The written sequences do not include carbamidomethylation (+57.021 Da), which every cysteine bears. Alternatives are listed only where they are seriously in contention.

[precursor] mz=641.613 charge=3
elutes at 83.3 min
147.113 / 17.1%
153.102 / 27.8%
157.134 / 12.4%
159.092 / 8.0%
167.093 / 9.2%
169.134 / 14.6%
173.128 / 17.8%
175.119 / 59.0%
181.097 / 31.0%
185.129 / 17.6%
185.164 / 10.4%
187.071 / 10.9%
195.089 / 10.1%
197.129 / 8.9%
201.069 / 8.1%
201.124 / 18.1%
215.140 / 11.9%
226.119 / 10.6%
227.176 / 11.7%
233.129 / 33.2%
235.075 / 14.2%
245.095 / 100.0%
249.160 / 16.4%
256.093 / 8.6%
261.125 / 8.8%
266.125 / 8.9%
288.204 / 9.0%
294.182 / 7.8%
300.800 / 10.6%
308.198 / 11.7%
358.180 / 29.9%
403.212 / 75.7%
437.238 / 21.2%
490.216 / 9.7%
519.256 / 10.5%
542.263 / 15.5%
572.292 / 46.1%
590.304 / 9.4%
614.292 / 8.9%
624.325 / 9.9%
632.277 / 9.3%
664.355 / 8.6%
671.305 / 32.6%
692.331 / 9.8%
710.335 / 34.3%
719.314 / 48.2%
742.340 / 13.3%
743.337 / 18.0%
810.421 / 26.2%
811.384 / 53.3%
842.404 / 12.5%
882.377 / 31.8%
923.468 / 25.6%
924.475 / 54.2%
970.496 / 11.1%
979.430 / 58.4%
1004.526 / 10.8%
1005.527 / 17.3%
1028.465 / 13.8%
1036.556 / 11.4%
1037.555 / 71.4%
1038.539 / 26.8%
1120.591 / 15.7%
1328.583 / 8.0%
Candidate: M[+15.9949]SPPLEASDPYSNDPMR, 99%
Mods: oxidation on M1
Molecular formula: C80H123N21O30S2
Share of listed intensity explained: 29%
Cleavages seen: 10 of 16
Species: Rattus norvegicus
Neutral mass: 1921.817 Da
Peak identities: 175.119 y1; 235.075 b2; 308.198 internal PPL; 403.212 y3; 437.238 internal PPLE; 490.216 y8 2+; 542.263 b5; 632.277 y5; 671.305 b6; 719.314 y6; 742.340 b7; 882.377 y7; 979.430 y8

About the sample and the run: The sample under study is from Rattus norvegicus. Sample details: strain: Sprague-Dawley; material: liver; treatment: none (standard diet alone); dose: 0 mg/kg body weight; medium: standard diet; time: 12 weeks. Digestion of the proteins employed trypsin. Instrument used: Q Exactive. Fragmentation used: HCD.